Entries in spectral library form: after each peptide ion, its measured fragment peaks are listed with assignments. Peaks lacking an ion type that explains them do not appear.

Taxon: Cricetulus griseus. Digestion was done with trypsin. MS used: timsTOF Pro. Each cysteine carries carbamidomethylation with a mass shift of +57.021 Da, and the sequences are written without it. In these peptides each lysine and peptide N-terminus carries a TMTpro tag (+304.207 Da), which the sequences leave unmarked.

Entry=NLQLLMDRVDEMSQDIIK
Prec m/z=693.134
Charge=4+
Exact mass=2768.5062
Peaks
    451.317 / 0.59 y1
    532.334 / 0.16 b2
    564.403 / 1.00 y2
    660.395 / 0.51 b3
    773.482 / 0.12 b4
    792.507 / 0.29 y4
    881.955 / 0.25 b12++
    1502.834 / 0.51 b10
    1603.876 / 0.41 a11
    1631.847 / 0.64 b11
    1849.984 / 0.28 b13
    2075.968 / 0.30 b15-NH3
    2093.033 / 0.80 b15
$$$$
How sure: 99%